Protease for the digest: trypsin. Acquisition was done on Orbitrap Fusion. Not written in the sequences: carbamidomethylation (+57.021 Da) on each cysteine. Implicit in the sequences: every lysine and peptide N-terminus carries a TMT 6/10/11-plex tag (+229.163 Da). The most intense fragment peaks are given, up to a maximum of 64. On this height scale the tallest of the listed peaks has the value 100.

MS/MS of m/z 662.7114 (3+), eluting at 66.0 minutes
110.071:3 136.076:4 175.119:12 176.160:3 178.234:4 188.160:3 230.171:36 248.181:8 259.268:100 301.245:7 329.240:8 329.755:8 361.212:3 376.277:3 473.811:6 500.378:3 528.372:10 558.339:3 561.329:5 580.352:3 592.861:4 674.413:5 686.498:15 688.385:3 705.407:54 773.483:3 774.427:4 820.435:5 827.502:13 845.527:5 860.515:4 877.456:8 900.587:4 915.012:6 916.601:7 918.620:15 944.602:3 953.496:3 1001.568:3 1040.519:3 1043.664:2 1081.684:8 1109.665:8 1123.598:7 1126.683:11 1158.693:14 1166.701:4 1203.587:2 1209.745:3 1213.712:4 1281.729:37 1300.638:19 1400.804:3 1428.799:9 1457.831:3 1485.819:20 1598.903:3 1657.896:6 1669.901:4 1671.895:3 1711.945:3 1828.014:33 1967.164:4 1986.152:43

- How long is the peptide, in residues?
  The peptide is 13 residues long.

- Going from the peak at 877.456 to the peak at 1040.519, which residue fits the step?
  Here the gap is 163.063, a match for tyrosine (Y) with its residue mass of 163.063.

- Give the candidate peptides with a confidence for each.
  #1 VKPYYGN[Deamidated]FGINVR 0.99

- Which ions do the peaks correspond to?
  - 705.407: y6+
- 1281.729: b7+
- 230.171: tag ion
- 1485.819: b9+
- 1300.638: y11+
- 686.498: b2+
- 175.119: y1+
- 1428.799: b8+
- 329.240: b1+
- 877.456: y8+
- 301.245: a1+
- 473.811: b4++
- 1657.896: y12+
- 820.435: y7+
- 136.076: Y immonium
- 1166.701: b6+
- 1598.903: b10+
- 1040.519: y9+
- 1400.804: a8+
- 558.339: y5+
- 688.385: y6-NH3+
- 1457.831: a9+
- 1203.587: y10+

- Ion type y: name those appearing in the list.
  y1, y5, y6, y7, y8, y9, y10, y11 and y12.